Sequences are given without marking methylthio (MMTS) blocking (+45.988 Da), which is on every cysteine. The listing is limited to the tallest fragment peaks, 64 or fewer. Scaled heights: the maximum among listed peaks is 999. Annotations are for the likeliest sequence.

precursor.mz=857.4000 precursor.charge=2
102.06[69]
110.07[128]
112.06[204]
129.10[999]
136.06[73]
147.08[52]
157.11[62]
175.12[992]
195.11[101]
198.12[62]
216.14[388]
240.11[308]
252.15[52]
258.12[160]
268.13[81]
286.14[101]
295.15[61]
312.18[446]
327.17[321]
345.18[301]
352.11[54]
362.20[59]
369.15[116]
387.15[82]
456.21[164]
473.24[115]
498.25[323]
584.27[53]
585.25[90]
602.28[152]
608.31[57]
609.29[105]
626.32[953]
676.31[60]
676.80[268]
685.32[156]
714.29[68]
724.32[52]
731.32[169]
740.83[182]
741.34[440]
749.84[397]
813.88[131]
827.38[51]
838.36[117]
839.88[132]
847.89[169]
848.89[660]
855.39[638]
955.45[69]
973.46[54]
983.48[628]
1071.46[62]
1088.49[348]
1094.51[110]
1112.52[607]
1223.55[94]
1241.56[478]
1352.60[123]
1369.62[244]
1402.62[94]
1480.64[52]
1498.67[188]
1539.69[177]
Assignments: 175.12 y1, 312.18 y2, 626.32 y4, 741.34 y5, 855.39 y6, 983.48 y7, 1112.52 y8, 1241.56 y9, 1369.62 y10, 685.32 y10^2+, 1498.67 y11, 749.84 y11^2+, 813.88 y12^2+, 216.14 b2, 345.18 b3, 473.24 b4, 602.28 b5, 731.32 b6, 973.46 b8, 1088.49 b9, 1402.62 b11, 1539.69 b12, 295.15 y2-NH3, 608.31 y4-H2O, 609.29 y4-NH3, 724.32 y5-NH3, 838.36 y6-NH3, 1094.51 y8-H2O, 1223.55 y9-H2O, 1352.60 y10-NH3, 676.31 y10-H2O^2+, 676.80 y10-NH3^2+, 1480.64 y11-H2O, 740.83 y11-H2O^2+, 198.12 b2-H2O, 327.17 b3-H2O, 456.21 b4-NH3, 584.27 b5-H2O, 585.25 b5-NH3, 714.29 b6-NH3, 955.45 b8-H2O, 1071.46 b9-NH3, 848.89 p-NH3^2+, 387.15 EQE internal, 102.06 imm(E), 110.07 imm(H)
Call: SKEQEEKNDQWHR
Probability correct: 0.99
Close rivals: none
Modifications: none; Elemental formula: C71H108N24O26; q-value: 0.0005; Measured neutral mass: 1712.785 Da; Order taken from the database: Q10-W11

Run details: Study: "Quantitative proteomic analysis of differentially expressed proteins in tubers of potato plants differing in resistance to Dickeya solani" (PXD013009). This sample is of Solanum tuberosum origin. Sample details: material: tuber tissue. Protease for the digest: trypsin. The data come from Q Exactive.